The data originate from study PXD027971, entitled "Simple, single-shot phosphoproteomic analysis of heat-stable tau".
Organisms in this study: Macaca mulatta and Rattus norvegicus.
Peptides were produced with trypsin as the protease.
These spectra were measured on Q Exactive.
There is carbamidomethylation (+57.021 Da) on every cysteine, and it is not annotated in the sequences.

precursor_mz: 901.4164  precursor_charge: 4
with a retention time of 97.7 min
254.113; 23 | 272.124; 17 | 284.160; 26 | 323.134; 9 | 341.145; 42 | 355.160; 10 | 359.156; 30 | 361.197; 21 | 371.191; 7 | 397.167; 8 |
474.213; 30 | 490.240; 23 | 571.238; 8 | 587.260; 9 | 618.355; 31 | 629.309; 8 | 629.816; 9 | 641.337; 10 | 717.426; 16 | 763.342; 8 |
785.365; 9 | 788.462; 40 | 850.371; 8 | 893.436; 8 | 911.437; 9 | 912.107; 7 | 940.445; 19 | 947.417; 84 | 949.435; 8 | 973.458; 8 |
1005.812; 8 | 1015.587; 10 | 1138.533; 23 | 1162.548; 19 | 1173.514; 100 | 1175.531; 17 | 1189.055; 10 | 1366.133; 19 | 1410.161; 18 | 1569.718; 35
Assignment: ETPSSSPVSPQETPQHESKPGLEPEPSSADEWR (0.90)
Elemental formula: C153H232N42O59 | Calculated monoisotopic mass: 3601.6445 Da | Intensity explained: 68% | Cleavages seen: 11 of 32 | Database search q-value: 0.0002 | Observed mass: 3601.636 Da | Order not fixed by the main ion series: E1-V8, P10-E12, P14-K19, P20-E23, P24-E25, S28-D30, W32-R33
Fragment assignments: 254.113: internal PSS-H2O, 272.124: internal PSS, 284.160: internal SPV, 341.145: internal QET-H2O, 355.160: internal PQE, 359.156: internal QET, 361.197: y2, 371.191: internal SSPV, 397.167: b4-H2O, 474.213: y8++, 490.240: y3, 571.238: b6-H2O, 587.260: y10++, 763.342: y6, 785.365: b8, 850.371: y7, 947.417: y8, 1138.533: y20++, 1173.514: y10, 1189.055: y21++, 1366.133: y24++, 1569.718: y14